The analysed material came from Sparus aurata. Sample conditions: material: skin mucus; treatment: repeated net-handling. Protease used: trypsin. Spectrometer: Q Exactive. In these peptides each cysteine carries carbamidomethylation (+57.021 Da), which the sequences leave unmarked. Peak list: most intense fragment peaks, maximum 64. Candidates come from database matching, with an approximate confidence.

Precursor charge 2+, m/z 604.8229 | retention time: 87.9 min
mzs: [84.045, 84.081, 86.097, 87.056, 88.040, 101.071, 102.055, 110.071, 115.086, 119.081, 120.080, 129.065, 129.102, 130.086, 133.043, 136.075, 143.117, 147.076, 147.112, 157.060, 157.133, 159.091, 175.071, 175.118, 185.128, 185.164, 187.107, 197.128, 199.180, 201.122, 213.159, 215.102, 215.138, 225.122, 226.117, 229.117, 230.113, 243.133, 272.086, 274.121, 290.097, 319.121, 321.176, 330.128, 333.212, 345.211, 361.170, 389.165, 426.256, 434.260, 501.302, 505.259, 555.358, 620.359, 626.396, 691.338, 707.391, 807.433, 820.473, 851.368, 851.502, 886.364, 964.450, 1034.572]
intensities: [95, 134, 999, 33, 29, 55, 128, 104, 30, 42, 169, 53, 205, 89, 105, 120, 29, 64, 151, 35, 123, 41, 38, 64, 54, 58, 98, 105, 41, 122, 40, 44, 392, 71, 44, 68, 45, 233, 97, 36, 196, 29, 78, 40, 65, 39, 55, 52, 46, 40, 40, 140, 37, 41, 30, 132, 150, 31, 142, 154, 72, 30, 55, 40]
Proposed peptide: SSDVLSSVLSSK 0.99
Modified residues: none | Elemental formula: C50H89N13O21 | Mass error: +1.4 ppm | Share of listed intensity explained: 42% | Protein: NLR family CARD domain-containing protein 3-like (LOC115583216, A0A671UF25) | Location: 918-929 | Measured neutral mass: 1207.631 Da | Order taken from the database: S7-V8
Fragment matches: {"immonium K-NH3": 84.081, "immonium L/I": 86.097, "immonium D": 88.040, "y1-H2O": 129.102, "y1-NH3": 130.086, "a2": 147.076, "y1": 147.112, "b2-H2O": 157.060, "b2": 175.071, "b3-H2O": 272.086, "b3": 290.097, "y3": 321.176, "a4": 361.170, "b4": 389.165, "y4": 434.260, "y6": 620.359, "y7": 707.391, "y8": 820.473, "y10": 1034.572}